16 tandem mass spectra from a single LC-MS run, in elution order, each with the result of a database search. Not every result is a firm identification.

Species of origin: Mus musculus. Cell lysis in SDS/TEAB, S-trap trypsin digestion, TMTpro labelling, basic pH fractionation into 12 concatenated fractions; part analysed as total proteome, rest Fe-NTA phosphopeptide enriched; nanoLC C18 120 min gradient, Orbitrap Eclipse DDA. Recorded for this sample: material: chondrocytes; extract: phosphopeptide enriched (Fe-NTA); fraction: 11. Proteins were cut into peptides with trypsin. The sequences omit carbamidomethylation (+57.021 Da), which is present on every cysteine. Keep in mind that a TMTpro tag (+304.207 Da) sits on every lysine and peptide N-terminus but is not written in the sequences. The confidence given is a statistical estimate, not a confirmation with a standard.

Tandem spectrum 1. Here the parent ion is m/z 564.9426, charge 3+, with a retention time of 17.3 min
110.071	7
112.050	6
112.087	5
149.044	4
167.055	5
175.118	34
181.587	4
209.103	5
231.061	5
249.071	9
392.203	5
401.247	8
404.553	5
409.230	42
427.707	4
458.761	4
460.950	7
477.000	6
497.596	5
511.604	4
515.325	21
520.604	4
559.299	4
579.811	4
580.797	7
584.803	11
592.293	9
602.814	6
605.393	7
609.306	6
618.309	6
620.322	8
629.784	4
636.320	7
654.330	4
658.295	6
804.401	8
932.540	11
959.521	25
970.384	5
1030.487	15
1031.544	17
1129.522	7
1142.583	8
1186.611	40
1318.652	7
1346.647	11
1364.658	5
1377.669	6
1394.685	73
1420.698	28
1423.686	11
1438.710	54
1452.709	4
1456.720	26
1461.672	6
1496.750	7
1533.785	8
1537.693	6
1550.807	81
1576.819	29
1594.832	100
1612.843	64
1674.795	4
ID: RAPQSDGTS[Phospho]PHR - 0.85
Theoretical neutral mass: 1691.8065 Da
Share of listed intensity explained: 23%
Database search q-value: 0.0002
Protein: Zinc finger protein 469 (Zfp469, A0A571BEL3)
Protein's organism: Mus musculus
Marked peaks:
- y(3), 409.230
- b(9)-H3PO4, 1186.611
- y(1), 175.118
- b(11)-H3PO4, 1420.698
- b(6), 959.521
- b(2)-NH3, 515.325
- y(6)-H3PO4, 636.320
- Imm-H, 110.071
- y(3)-NH3, 392.203
- Imm-R-NH3, 112.087
- b(8)++, 559.299

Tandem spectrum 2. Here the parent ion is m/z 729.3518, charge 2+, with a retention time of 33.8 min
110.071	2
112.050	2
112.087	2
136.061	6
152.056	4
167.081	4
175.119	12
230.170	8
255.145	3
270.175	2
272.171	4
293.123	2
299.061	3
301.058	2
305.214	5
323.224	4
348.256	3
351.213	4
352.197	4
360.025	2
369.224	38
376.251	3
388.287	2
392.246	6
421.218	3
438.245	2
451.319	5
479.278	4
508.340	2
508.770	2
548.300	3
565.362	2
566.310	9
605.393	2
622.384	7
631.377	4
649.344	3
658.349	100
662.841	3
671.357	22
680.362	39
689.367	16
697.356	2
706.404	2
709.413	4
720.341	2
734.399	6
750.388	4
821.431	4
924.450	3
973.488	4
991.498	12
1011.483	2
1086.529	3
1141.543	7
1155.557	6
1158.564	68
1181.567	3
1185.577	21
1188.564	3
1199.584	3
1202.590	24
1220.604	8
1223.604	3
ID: SSSPASTS[Phospho]PPR - 0.98
Theoretical neutral mass: 1456.6884 Da
Share of listed intensity explained: 30%
Protein: T-complex protein 11-like protein 2 (Tcp11l2, Q8K1H7)
Protein's organism: Mus musculus
Marked peaks:
- parent-H3PO4++, 680.362
- y(3), 369.224
- y(1), 175.119
- b(8)-H3PO4, 991.498
- b(3), 566.310
- b(5), 734.399
- b(1), 392.246
- whole tag, 305.214
- b(6), 821.431
- b(2), 479.278
- y(2), 272.171
- y(3)-NH3, 352.197
- y(3)-H2O, 351.213
- b(3)-H2O, 548.300
- y(2)-NH3, 255.145
- Imm-R-NH3, 112.087
- y(4)-H3PO4, 438.245
- a(5), 706.404
- y(7)-H3PO4, 697.356
- parent-H2O++, 720.341

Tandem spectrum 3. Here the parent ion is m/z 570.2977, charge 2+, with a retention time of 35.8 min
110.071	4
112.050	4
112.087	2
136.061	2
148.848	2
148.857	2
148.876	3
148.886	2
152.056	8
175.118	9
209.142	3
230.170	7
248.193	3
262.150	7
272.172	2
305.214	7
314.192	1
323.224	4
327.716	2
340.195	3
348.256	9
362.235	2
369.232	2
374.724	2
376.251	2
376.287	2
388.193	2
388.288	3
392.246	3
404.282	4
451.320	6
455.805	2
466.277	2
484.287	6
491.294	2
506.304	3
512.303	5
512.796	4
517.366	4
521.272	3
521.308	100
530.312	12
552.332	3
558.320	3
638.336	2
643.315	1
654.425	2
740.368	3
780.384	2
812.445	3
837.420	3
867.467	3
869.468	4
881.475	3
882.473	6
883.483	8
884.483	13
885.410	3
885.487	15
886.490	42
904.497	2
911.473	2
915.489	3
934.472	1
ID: VLHS[Phospho]GSR - 0.90
Theoretical neutral mass: 1138.5821 Da
Share of listed intensity explained: 38%
Protein: Zinc finger CCCH domain-containing protein 13 (Zc3h13, E9Q784)
Protein's organism: Mus musculus
Marked peaks:
- parent-H3PO4++, 521.308
- y(1), 175.118
- whole tag, 305.214
- y(2), 262.150
- Imm-H, 110.071
- b(1), 404.282
- b(2), 517.366
- y(6)-H3PO4, 638.336
- Imm-R-NH3, 112.087
- a(1), 376.287
- b(3), 654.425
- y(4)-H3PO4, 388.193

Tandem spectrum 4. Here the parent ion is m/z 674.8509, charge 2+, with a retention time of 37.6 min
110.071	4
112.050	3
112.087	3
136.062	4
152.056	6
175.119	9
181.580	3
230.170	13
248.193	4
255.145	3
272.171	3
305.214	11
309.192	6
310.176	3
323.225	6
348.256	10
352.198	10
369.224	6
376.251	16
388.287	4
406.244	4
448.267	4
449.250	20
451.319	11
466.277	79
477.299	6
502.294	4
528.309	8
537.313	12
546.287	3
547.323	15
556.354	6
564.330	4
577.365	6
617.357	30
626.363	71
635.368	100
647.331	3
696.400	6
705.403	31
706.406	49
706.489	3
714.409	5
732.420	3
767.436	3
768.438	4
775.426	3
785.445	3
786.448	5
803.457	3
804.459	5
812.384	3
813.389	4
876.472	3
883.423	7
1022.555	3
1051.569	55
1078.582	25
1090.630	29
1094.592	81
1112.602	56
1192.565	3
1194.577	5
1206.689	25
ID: ATS[Phospho]PAAPPPR - 0.99
Theoretical neutral mass: 1347.6873 Da
Share of listed intensity explained: 26%
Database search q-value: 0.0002
Protein: Synemin (Synm, Q70IV5)
Protein's organism: Mus musculus
Marked peaks:
- y(4), 466.277
- y(7), 705.403
- y(4)-NH3, 449.250
- b(1), 376.251
- y(5), 537.313
- whole tag, 305.214
- y(3)-NH3, 352.198
- a(1), 348.256
- y(1), 175.119
- b(6), 883.423
- b(2), 477.299
- y(3), 369.224
- b(5)-H3PO4, 714.409
- y(4)-H2O, 448.267
- b(6)-H3PO4, 785.445
- y(2), 272.171
- y(2)-NH3, 255.145
- b(5), 812.384
- Imm-R-NH3, 112.087

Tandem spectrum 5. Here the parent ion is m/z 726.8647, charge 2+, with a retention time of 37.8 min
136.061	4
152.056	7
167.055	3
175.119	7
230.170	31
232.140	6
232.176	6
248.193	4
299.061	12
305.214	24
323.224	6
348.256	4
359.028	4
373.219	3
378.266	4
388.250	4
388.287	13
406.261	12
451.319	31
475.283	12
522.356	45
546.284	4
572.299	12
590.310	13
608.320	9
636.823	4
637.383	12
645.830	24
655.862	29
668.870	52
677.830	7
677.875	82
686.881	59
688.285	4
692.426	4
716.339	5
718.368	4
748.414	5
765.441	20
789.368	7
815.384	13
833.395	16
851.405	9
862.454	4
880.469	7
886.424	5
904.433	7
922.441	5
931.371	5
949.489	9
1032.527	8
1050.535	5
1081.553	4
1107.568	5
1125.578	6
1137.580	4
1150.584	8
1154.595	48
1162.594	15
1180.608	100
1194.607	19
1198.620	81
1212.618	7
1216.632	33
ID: TS[Phospho]DQDAK - 0.99
Theoretical neutral mass: 1451.7154 Da
Share of listed intensity explained: 31%
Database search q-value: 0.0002
Protein: La-related protein 4B (Larp4b, Q6A0A2)
Protein's organism: Mus musculus
Marked peaks:
- parent-H3PO4++, 677.875
- y(2), 522.356
- y(1), 451.319
- whole tag, 305.214
- y(4), 765.441
- b(5)-H3PO4, 833.395
- b(3)-H3PO4, 590.310
- y(3), 637.383
- b(1), 406.261
- b(2)-H3PO4, 475.283
- y(6)-H3PO4, 949.489
- b(6)-H3PO4, 904.433
- y(5), 880.469
- y(4)-NH3, 748.414
- b(5), 931.371
- b(4)-H3PO4, 718.368
- y(5)-H2O, 862.454
- a(1), 378.266
- b(3), 688.285

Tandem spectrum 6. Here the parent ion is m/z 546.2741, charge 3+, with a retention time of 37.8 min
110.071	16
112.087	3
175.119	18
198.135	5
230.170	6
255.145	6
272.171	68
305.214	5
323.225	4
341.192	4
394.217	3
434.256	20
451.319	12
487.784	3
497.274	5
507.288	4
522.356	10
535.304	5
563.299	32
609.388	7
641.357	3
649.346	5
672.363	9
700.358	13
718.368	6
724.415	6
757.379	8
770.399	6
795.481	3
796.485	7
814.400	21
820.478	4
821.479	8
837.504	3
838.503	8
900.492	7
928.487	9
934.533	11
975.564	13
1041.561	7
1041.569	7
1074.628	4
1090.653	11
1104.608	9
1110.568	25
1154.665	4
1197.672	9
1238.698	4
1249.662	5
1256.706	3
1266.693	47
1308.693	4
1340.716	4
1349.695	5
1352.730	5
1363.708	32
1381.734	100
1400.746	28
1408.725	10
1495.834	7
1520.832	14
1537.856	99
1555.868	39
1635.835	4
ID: ESQS[Phospho]PDSAK - 0.90
Theoretical neutral mass: 1635.8002 Da
Share of listed intensity explained: 8%
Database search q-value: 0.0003
Marked peaks:
- b(1), 434.256
- y(1), 451.319
- y(2), 522.356
- y(3), 609.388
- b(4)-H3PO4, 718.368
- y(4), 724.415
- b(3), 649.346
- whole tag, 305.214

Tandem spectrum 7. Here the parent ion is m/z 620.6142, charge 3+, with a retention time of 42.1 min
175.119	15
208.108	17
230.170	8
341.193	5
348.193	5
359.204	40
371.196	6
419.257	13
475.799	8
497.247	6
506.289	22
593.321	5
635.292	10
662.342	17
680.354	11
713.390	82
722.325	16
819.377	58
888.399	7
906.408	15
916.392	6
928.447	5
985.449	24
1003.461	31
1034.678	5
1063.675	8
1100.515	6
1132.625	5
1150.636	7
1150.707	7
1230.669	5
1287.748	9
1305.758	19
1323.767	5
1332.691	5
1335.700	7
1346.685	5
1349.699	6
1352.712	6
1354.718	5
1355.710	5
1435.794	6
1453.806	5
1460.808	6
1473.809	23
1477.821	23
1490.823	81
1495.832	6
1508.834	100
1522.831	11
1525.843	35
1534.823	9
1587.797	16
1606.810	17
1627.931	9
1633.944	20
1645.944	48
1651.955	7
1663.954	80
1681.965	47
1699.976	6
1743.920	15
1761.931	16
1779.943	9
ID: NSSS[Phospho]PPSPSSMNQR - 0.98
Theoretical neutral mass: 1858.8205 Da
Share of listed intensity explained: 21%
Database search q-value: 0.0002
Protein: Interferon regulatory factor 2-binding protein 2 (Irf2bp2, E9Q1P8)
Protein's organism: Mus musculus
Marked peaks:
- y(7), 819.377
- y(9), 1003.461
- y(9)-H2O, 985.449
- b(2), 506.289
- b(4)-H3PO4, 662.342
- y(6), 722.325
- y(8), 906.408
- y(1), 175.119
- b(1), 419.257
- y(5), 635.292
- y(8)-H2O, 888.399
- y(10), 1100.515
- b(3), 593.321

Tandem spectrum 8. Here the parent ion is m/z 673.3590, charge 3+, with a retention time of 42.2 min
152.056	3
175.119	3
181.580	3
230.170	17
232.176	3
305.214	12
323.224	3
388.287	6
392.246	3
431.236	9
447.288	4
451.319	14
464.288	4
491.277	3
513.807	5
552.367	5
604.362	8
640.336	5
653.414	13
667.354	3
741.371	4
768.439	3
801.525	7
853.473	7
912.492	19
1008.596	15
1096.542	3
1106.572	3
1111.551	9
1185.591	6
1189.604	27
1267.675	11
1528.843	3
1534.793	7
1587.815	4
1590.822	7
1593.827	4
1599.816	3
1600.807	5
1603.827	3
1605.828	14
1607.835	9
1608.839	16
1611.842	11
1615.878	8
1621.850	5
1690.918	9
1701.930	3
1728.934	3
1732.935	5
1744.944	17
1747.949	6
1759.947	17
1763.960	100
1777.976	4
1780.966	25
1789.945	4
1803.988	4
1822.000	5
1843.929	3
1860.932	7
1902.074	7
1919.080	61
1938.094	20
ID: SKS[Phospho]DGSDTTK - 0.95
Theoretical neutral mass: 2017.0551 Da
Share of listed intensity explained: 17%
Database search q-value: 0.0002
Protein: Beta-gamma crystallin domain containing 3 (Crybg3, A0A338P6N4)
Protein's organism: Mus musculus
Marked peaks:
- y(6), 912.492
- b(4)-H3PO4, 1008.596
- y(1), 451.319
- y(3), 653.414
- whole tag, 305.214
- b(7)-H3PO4, 1267.675
- y(2), 552.367
- b(3)-H3PO4++, 447.288
- y(8)-H3PO4, 1096.542
- b(1), 392.246
- parent-H2O+++, 667.354
- b(4), 1106.572
- y(9)-H3PO4, 1528.843
- y(4), 768.439

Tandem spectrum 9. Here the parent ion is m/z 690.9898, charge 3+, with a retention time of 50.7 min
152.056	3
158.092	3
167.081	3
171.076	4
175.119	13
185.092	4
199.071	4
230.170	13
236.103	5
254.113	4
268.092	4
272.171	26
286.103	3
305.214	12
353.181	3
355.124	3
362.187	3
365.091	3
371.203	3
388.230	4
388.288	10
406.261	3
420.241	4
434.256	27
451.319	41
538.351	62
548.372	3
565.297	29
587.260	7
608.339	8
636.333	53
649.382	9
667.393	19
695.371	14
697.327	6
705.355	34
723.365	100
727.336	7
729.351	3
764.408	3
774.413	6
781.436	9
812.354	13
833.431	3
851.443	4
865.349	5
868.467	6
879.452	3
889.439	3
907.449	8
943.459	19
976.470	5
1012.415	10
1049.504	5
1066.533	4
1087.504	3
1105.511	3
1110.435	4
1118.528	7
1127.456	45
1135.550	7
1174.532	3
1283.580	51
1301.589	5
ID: EMASPSS[Phospho]ESNESK - 0.90; EMASPS[Phospho]SESNESK - 0.05
Positional isomers that this scan does not fully resolve.
Theoretical neutral mass: 2069.9474 Da
Share of listed intensity explained: 59%
Protein: SEC23-interacting protein (Sec23ip, Q6NZC7)
Protein's organism: Mus musculus
Marked peaks for the leading candidate:
- b(4), 723.365
- y(2), 538.351
- b(3), 636.333
- y(1), 451.319
- b(4)-H2O, 705.355
- b(2), 565.297
- b(1), 434.256
- y(3), 667.393
- a(4), 695.371
- whole tag, 305.214
- y(4), 781.436
- y(3)-H2O, 649.382
- b(6), 907.449
- a(3), 608.339
- y(5), 868.467
- b(7)-H3PO4, 976.470
- y(7)-H3PO4, 1066.533
- internal SP, 185.092
- y(5)-NH3, 851.443
- a(1), 406.261
- internal SP-H2O, 167.081
- b(6)-H2O, 889.439
- b(8)-H3PO4, 1105.511
- a(6), 879.452
- y(4)-NH3, 764.408

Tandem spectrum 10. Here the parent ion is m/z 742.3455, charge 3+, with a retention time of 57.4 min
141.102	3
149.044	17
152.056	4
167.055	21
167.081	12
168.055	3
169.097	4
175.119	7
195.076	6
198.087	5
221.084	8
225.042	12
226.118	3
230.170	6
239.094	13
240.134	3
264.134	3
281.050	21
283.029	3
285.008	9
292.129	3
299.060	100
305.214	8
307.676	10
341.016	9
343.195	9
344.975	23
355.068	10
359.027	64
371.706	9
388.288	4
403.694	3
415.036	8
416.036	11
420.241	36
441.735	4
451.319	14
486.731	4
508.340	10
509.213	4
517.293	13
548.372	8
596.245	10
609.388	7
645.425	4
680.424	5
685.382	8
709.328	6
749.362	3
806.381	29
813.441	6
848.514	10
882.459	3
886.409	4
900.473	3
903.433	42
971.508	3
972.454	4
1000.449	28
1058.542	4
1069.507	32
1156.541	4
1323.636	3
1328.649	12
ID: DPPAGASASPS[Phospho]PPLSSCSR - 0.99
Theoretical neutral mass: 2224.0156 Da
Share of listed intensity explained: 31%
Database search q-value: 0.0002
Protein: Polycystin-2 (Pkd2, O35245)
Protein's organism: Mus musculus
Marked peaks:
- y(8), 903.433
- b(1), 420.241
- y(10)-H3PO4, 1069.507
- y(7), 806.381
- b(2), 517.293
- y(5), 596.245
- whole tag, 305.214
- b(4), 685.382
- y(1), 175.119
- b(6), 813.441
- y(6), 709.328
- y(11)-H3PO4, 1156.541
- b(9), 1058.542
- y(9)-H3PO4, 972.454
- y(4), 509.213
- y(9)-H3PO4++, 486.731
- y(8)-NH3, 886.409
- b(8), 971.508
- y(7)++, 403.694
- b(7), 900.473
- b(7)-H2O, 882.459
- internal PAG, 226.118

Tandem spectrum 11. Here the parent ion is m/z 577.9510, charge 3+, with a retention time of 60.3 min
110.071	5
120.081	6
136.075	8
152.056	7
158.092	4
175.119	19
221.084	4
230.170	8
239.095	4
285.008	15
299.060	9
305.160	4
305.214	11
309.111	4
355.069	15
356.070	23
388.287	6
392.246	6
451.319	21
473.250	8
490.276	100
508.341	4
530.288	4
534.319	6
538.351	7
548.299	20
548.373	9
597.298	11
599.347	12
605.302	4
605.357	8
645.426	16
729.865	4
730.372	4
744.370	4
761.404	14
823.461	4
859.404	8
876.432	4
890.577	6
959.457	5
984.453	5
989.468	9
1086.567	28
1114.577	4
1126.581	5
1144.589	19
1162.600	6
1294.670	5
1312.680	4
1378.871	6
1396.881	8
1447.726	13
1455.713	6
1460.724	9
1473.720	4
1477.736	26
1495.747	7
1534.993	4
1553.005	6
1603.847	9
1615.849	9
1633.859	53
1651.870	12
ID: SSS[Phospho]PLDRDPAFR - 0.85; SS[Phospho]SPLDRDPAFR - 0.10
Positional isomers that this scan does not fully resolve.
Theoretical neutral mass: 1730.8314 Da
Share of listed intensity explained: 39%
Protein: Syntaxin-binding protein 4 (Stxbp4, Q9WV89)
Protein's organism: Mus musculus
Marked peaks for the leading candidate:
- y(4), 490.276
- y(9), 1086.567
- b(3)-H3PO4, 548.299
- y(1), 175.119
- b(8)-H3PO4, 1144.589
- y(6), 761.404
- internal PLDRD, 597.298
- whole tag, 305.214
- y(7)-NH3, 859.404
- y(4)-NH3, 473.250
- Imm-F, 120.081
- b(1), 392.246
- b(11)-H3PO4++, 730.372
- b(10)-H3PO4, 1312.680
- y(2)-NH3, 305.160
- y(1)-NH3, 158.092
- y(5), 605.302
- y(7), 876.432

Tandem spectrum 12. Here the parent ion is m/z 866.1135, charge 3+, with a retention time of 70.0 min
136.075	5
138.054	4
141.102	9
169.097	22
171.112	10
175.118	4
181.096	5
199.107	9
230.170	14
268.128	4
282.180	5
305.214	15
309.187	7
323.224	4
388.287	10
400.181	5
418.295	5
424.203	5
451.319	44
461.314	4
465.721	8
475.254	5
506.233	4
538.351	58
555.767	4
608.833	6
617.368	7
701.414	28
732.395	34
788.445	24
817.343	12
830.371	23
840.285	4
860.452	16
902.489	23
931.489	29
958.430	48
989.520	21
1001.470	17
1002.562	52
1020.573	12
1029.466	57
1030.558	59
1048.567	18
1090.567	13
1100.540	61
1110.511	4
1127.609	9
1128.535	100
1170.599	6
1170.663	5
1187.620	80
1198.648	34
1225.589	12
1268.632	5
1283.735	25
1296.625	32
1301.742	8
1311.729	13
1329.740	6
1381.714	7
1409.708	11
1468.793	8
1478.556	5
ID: RS[Phospho]SDQAVPAIPTSNSYSK - 0.60; RSS[Phospho]DQAVPAIPTSNSYSK - 0.40
Positional isomers that this scan does not fully resolve.
Protein: Serine/threonine-protein kinase MARK2 (Mark2, Q05512)
Protein's organism: Mus musculus
Marked peaks for the leading candidate:
- b(7), 1128.535
- y(8), 1187.620
- a(7), 1100.540
- b(7)-H3PO4, 1030.558
- y(2), 538.351
- b(6), 1029.466
- b(5), 958.430
- y(1), 451.319
- b(9)-H3PO4, 1198.648
- b(4)-H3PO4, 732.395
- b(9), 1296.625
- b(6)-H3PO4, 931.489
- y(3), 701.414
- y(4), 788.445
- b(4), 830.371
- y(5), 902.489
- internal PA, 169.097
- y(6), 989.520
- a(6), 1001.470
- whole tag, 305.214
- b(10)-H3PO4, 1311.729
- y(7), 1090.567
- b(8), 1225.589
- b(10), 1409.708
- internal AV, 171.112
- b(8)-H3PO4, 1127.609
- internal PT, 199.107
- internal PA-CO, 141.102
- y(11), 1468.793
- a(10), 1381.714
- b(3)-H3PO4++, 309.187
- b(3)-H3PO4, 617.368
- y(8)-NH3, 1170.599
- internal PTSN, 400.181
- internal PT-H2O, 181.096
- a(9), 1268.632
- Imm-Y, 136.075
- internal PAI, 282.180
- b(6)-H2O++, 506.233
- b(7)-H2O++, 555.767
- b(1), 461.314

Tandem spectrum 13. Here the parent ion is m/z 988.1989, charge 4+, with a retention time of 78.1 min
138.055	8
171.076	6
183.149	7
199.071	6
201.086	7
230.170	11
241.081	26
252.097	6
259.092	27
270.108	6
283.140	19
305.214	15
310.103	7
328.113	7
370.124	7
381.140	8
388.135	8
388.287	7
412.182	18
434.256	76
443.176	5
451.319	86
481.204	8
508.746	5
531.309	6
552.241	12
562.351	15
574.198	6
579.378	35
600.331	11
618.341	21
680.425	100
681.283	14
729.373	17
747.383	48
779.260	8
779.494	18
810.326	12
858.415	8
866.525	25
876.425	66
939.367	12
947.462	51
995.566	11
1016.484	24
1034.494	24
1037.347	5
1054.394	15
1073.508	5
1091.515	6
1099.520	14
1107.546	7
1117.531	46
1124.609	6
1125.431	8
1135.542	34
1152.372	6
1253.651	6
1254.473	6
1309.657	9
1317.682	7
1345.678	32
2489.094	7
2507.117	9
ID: EPSEEASTPLPGQES[Phospho]AEEEDAEEEESVTQK - 0.99
Theoretical neutral mass: 3948.7658 Da
Share of listed intensity explained: 80%
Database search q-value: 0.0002
Marked peaks:
- y(3), 680.425
- y(1), 451.319
- b(1), 434.256
- b(5), 876.425
- b(6), 947.462
- b(4), 747.383
- b(8)-H2O, 1117.531
- y(2), 579.378
- b(8), 1135.542
- b(10), 1345.678
- internal EE, 259.092
- internal EE-H2O, 241.081
- y(5), 866.525
- b(7), 1034.494
- b(7)-H2O, 1016.484
- b(3), 618.341
- internal PGQ, 283.140
- y(4), 779.494
- internal PGQE, 412.182
- b(4)-H2O, 729.373
- y(2)-NH3, 562.351
- whole tag, 305.214
- y(6), 995.566
- b(3)-H2O, 600.331
- y(20)-H3PO4, 2507.117
- b(5)-H2O, 858.415
- internal EEE, 388.135
- internal EEE-H2O, 370.124
- a(8), 1107.546
- a(10), 1317.682
- internal EA, 201.086
- y(8), 1253.651
- b(2), 531.309
- y(7), 1124.609
- internal PSEE, 443.176

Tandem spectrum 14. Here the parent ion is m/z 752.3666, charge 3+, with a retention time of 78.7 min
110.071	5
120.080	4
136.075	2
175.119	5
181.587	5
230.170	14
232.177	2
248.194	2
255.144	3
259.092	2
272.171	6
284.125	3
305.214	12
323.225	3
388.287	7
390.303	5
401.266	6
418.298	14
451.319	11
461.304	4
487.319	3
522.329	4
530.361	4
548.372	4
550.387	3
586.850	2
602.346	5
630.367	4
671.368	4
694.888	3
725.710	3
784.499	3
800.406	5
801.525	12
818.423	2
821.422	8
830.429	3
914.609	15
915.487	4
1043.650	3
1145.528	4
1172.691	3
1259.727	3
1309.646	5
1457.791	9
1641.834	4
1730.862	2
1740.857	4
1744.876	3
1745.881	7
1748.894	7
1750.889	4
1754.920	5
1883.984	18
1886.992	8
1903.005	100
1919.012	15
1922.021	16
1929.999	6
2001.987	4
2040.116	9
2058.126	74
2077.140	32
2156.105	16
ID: IS[Phospho]DS[Phospho]ESEELPKPR - 0.98
Theoretical neutral mass: 2254.0781 Da
Share of listed intensity explained: 21%
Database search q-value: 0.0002
Protein: Protein IWS1 homolog (Iws1, Q8C1D8)
Protein's organism: Mus musculus
Marked peaks:
- y(5), 914.609
- b(1), 418.298
- y(4), 801.525
- whole tag, 305.214
- y(10)-H3PO4, 1457.791
- y(2), 272.171
- y(4)++, 401.266
- b(3)-H3PO4, 602.346
- y(1), 175.119
- a(1), 390.303
- y(6)++, 522.329
- y(8)++, 630.367
- y(4)-NH3, 784.499
- y(6), 1043.650
- y(8), 1259.727
- b(2)-H3PO4, 487.319
- y(2)-NH3, 255.144
- y(7), 1172.691
- y(9)++, 694.888
- y(7)++, 586.850

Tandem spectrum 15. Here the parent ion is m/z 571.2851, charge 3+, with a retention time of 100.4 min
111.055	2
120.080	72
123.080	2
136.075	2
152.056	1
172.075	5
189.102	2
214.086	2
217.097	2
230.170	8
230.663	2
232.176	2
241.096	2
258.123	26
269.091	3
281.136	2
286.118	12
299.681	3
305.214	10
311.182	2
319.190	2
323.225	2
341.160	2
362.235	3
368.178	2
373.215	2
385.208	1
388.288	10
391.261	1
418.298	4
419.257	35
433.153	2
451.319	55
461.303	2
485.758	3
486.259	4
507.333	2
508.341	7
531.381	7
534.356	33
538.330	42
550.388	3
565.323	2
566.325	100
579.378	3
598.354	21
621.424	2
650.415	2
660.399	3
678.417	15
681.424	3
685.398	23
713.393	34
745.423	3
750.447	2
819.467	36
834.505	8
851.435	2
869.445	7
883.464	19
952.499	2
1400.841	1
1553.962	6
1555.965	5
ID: GGFFS[Phospho]SFM[Oxidation]K - 0.55; GGFFSS[Phospho]FM[Oxidation]K - 0.45
Positional isomers that this scan does not fully resolve.
Protein: Tyrosine-protein kinase ABL2 (Abl2, Q4JIM5)
Protein's organism: Mus musculus
Marked peaks for the leading candidate:
- b(3), 566.325
- Imm-F, 120.080
- y(1), 451.319
- a(3), 538.330
- b(2), 419.257
- b(4), 713.393
- y(2)-CH4SO, 534.356
- a(4), 685.398
- y(2), 598.354
- whole tag, 305.214
- b(6)-H3PO4, 869.445
- b(1), 362.235
- y(2)++, 299.681
- y(3)-CH4SO, 681.424
- y(3), 745.423
- y(3)++, 373.215
- a(2), 391.261

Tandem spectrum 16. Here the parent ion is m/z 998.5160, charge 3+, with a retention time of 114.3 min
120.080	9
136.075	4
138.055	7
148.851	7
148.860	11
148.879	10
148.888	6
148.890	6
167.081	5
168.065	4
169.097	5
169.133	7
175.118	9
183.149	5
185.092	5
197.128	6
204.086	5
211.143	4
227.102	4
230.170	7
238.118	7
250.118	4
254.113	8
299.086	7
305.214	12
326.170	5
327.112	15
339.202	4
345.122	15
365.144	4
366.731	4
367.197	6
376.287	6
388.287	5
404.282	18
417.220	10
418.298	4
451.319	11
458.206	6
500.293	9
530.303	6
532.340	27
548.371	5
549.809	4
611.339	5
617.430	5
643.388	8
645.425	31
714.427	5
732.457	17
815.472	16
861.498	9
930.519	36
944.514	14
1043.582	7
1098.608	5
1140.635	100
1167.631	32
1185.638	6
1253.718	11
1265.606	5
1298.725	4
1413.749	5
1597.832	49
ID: VQLSES[Phospho]PASLPSCLPVETALINQR - 0.99
Theoretical neutral mass: 2992.5265 Da
Share of listed intensity explained: 72%
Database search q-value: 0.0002
Protein: Autophagy related 2A (Atg2a, F6V3Y9)
Protein's organism: Mus musculus
Marked peaks:
- y(10), 1140.635
- y(14), 1597.832
- b(6)-H3PO4, 930.519
- b(3), 645.425
- b(2), 532.340
- b(1), 404.282
- b(4), 732.457
- y(7), 815.472
- internal PSC, 345.122
- internal PSC-H2O, 327.112
- y(8), 944.514
- whole tag, 305.214
- y(11), 1253.718
- y(3), 417.220
- b(5), 861.498
- y(1), 175.118
- y(5), 643.388
- y(9), 1043.582
- internal PV-CO, 169.133
- internal PV, 197.128
- y(4), 530.303
- a(1), 376.287
- internal LPSC, 458.206
- b(9)-H3PO4, 1185.638
- internal PVETAL, 611.339
- b(9)-H2O, 1265.606
- y(6), 714.427
- internal PS, 185.092
- y(12), 1413.749
- internal PS-H2O, 167.081
- b(8)-H3PO4, 1098.608
- a(3), 617.430
- internal PVE, 326.170
- internal LP-CO, 183.149
- internal PA, 169.097
- b(10)-H3PO4, 1298.725
- internal LP, 211.143